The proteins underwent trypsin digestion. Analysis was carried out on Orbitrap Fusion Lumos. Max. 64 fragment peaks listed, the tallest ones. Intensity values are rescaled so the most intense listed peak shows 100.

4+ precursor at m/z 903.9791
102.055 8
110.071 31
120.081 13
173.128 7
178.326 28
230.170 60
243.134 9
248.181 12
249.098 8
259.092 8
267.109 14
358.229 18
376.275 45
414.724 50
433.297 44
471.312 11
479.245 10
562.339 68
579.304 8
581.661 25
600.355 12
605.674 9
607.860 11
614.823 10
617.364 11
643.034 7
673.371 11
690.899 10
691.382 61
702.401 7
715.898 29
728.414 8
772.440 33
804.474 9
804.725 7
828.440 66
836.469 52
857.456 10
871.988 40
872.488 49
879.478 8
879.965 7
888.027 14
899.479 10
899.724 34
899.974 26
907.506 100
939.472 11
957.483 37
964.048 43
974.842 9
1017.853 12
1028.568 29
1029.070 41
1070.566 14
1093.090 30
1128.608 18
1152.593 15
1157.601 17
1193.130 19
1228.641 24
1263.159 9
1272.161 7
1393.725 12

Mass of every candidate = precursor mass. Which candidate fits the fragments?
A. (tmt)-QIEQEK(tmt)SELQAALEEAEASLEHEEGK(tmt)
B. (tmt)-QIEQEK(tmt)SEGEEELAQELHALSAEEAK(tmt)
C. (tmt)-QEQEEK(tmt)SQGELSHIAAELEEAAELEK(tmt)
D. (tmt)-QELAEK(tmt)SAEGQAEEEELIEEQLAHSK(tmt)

Candidate A. Matched b and y ions stand at 32 for A, 8 for B, 2 for C and 3 for D.

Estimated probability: 99%
Interpreted peaks: 376.28 y1, 433.30 y2, 562.34 y3, 691.38 y4, 828.44 y5, 414.72 y5²⁺, 957.48 y6, 479.25 y6²⁺, 1070.57 y7, 1157.60 y8, 579.30 y8²⁺, 1228.64 y9, 614.82 y9²⁺, 358.23 b1, 471.31 b2, 600.36 b3, 728.41 b4, 857.46 b5, 607.86 b6²⁺, 715.90 b8²⁺, 772.44 b9²⁺, 836.47 b10²⁺, 871.99 b11²⁺, 907.51 b12²⁺, 964.05 b13²⁺, 1028.57 b14²⁺, 1093.09 b15²⁺, 1128.61 b16²⁺, 1193.13 b17²⁺, 1272.16 b19²⁺, 974.84 b22³⁺, 1017.85 b23³⁺, 673.37 y4-H2O, 939.47 y6-H2O, 1263.16 b19-H2O²⁺, 899.48 p-H2O⁴⁺, 899.72 p-NH3⁴⁺, 243.13 internal IE, 249.10 internal EH-H2O, 259.09 internal EE, 267.11 internal EH, 702.40 internal QEK(tmt)S, 102.06 immonium E, 110.07 immonium H, 230.17 whole tag, 872.49 b11²⁺ M+1, 899.97 p-NH3⁴⁺ M+1, 1029.07 b14²⁺ M+1